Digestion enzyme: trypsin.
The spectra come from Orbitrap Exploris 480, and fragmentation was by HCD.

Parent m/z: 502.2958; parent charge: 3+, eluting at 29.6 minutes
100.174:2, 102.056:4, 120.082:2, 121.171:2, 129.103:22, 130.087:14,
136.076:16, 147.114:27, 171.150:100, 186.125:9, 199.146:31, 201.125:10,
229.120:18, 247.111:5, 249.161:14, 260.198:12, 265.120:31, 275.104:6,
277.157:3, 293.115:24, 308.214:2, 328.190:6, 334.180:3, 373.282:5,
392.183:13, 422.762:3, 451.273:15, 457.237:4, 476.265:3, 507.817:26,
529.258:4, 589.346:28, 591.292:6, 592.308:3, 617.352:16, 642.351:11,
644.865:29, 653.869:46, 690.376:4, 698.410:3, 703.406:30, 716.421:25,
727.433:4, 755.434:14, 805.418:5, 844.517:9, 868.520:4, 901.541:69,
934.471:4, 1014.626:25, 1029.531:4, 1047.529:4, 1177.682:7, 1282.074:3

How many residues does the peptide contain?
Residue count: 13.

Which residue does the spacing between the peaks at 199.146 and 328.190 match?
The spacing comes out at 129.044. That corresponds to glutamate (E), residue mass 129.043.

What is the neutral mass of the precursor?
A neutral mass of 1503.866 Da follows from (m/z − 1.00728) × 3.

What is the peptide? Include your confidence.
VVEYIGKVDELLK, probability 0.99

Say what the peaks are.
102.056 (imm(E)), 129.103 (y1-H2O+), 130.087 (y1-NH3+), 136.076 (imm(Y)), 147.114 (y1+), 171.150 (a2+), 186.125 (GK internal), 199.146 (b2+), 201.125 (VE-CO internal), 229.120 (VE internal), 249.161 (YI-CO internal), 260.198 (y2+), 265.120 (EY-CO internal), 275.104 (EY-H2O internal), 277.157 (YI internal), 293.115 (EY internal), 328.190 (b3+), 334.180 (YIG internal), 373.282 (y3+), 392.183 (VEY internal), 422.762 (y7++), 451.273 (y8++), 507.817 (y9++), 589.346 (y10++), 617.352 (y5+), 644.865 (y11-H2O++), 653.869 (y11++), 698.410 (y6-H2O+), 703.406 (y12++), 716.421 (y6+), 844.517 (y7+), 901.541 (y8+), 1014.626 (y9+), 1177.682 (y10+)

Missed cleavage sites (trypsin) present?
No cut occurred after K7, so the count is 1.

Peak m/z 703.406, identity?
Ion: y12++. m/z: 703.406. Corresponds to the last 12 residues (VEYIGKVDELLK), charge 2+.

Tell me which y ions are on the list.
y1, y2, y3, y5, y6, y7, y8, y9, y10, y11 and y12.

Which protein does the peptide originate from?
Uncharacterized protein (C3Y92_17685, A0A4P6HQB5, Solidesulfovibrio carbinolicus), residues 163 to 175.